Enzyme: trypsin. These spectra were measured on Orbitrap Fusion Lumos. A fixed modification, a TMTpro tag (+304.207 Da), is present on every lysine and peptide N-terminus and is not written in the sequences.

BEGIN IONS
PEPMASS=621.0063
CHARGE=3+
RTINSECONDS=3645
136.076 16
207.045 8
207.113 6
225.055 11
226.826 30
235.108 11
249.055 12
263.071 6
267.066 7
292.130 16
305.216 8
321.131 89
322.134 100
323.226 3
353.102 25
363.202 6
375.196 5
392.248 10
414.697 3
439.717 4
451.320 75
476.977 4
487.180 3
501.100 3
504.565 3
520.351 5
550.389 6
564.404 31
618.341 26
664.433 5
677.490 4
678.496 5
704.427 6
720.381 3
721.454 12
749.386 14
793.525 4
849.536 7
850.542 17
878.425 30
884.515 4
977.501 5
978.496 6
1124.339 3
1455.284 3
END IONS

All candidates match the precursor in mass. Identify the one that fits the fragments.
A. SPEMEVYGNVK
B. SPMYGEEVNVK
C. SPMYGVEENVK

A fits best. Count the b and y ions that match: 10 for A, 4 for B and 4 for C.

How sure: 99%
What each peak is: 136.08 is immonium Y; 305.22 is tag ion; 392.25 is b1; 451.32 is y1; 550.39 is y2; 618.34 is b3; 664.43 is y3; 704.43 is y4-NH3; 721.45 is y4; 749.39 is b4; 878.43 is b5; 884.52 is y5; 977.50 is b6